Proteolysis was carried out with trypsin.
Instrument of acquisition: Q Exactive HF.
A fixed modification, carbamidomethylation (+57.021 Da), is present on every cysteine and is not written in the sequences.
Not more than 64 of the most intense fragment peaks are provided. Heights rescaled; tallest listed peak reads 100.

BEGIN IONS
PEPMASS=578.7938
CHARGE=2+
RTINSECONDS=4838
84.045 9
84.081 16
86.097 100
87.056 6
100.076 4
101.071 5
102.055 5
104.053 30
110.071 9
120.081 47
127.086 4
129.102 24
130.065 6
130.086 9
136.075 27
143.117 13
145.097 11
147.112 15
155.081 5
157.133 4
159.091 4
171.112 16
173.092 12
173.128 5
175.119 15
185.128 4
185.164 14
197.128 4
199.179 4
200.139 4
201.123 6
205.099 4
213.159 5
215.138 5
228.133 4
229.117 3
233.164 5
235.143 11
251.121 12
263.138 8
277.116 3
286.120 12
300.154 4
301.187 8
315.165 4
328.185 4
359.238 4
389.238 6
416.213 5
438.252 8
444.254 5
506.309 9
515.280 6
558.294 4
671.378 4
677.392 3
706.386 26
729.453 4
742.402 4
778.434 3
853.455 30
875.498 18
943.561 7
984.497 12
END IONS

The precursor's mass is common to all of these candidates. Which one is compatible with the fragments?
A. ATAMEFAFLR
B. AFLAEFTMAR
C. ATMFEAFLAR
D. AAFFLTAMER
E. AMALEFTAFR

Option C. Ion types: b and y; matched: 4 for A, 1 for B, 7 for C, 1 for D and 1 for E.

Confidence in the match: 99%
Assignments: 84.045 (E-H2O immonium) | 86.097 (L/I immonium) | 102.055 (E immonium) | 104.053 (M immonium) | 120.081 (F immonium) | 145.097 (a2) | 155.081 (b2-H2O) | 157.133 (int(LA-CO)) | 173.092 (b2) | 175.119 (y1) | 185.128 (int(LA)) | 277.116 (int(FE)) | 286.120 (b3-H2O) | 359.238 (y3) | 506.309 (y4) | 706.386 (y6) | 853.455 (y7) | 984.497 (y8)